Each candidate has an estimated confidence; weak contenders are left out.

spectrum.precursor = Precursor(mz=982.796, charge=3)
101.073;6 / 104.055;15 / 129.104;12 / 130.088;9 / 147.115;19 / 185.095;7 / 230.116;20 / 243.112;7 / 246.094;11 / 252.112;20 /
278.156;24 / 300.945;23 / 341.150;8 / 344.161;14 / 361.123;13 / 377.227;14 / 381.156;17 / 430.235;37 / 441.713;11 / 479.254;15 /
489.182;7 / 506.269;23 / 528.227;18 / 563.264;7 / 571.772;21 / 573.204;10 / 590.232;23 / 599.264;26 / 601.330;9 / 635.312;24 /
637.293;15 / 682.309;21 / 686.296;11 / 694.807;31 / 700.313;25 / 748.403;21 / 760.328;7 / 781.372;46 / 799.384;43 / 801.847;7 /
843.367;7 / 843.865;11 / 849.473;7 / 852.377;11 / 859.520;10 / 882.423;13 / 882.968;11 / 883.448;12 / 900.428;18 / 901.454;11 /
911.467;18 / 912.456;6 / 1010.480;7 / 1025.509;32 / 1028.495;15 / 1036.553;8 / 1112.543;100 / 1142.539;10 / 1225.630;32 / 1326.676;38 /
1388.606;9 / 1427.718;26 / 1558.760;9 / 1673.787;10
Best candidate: (cam)-GHEFATVTQNMDMTTLSNYLEEVMK (confidence 0.65) / GH(cam)EFATVTQNMDMTTLSNYLEEVMK (confidence 0.10) / other (confidence 0.25)
Localization is not certain.
Labelled peaks for the first candidate: y1 at 147.115 | y2 at 278.156 | y3 at 377.227 | y4 at 506.269 | y5 at 635.312 | y6 at 748.403 | y7 at 911.467 | y8 at 1025.509 | y9 at 1112.543 | y10 at 1225.630 | y11 at 1326.676 | y12 at 1427.718 | y13 at 1558.760 | y14 at 1673.787 | b2 at 252.112 | b3 at 381.156 | b4 at 528.227 | b5 at 599.264 | b6 at 700.313 | b7 at 799.384 | b8 at 900.428 | b9 at 1028.495 | b10 at 1142.539 | b10 2+ at 571.772 | b11 2+ at 637.293 | b12 at 1388.606 | b12 2+ at 694.807 | b13 2+ at 760.328 | y1-H2O at 129.104 | y1-NH3 at 130.088 | b6-H2O at 682.309 | b7-H2O at 781.372 | b8-H2O at 882.423 | b8-H2O 2+ at 441.713 | b9-H2O at 1010.480 | b10-NH3 2+ at 563.264 | b12-NH3 2+ at 686.296 | b14-H2O 2+ at 801.847 | b15-H2O 2+ at 852.377 | internal TQ at 230.116 | internal QN at 243.112 | internal NM at 246.094 | internal TQN at 344.161 | internal NMD at 361.123 | internal TVTQ at 430.235 | internal QNMD at 489.182 | Imm-Q at 101.073 | Imm-M at 104.055

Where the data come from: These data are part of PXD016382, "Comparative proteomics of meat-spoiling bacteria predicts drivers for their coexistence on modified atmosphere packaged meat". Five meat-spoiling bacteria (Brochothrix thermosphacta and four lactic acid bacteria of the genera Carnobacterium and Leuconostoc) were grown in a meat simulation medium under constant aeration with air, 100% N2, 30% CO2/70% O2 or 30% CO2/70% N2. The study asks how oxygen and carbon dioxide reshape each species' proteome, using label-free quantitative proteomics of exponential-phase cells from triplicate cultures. Sample conditions: material: bacterial cells; medium: meat simulation medium; time: exponential growth phase. Digestion of the proteins employed trypsin. Acquisition: HCD on Q Exactive HF-X.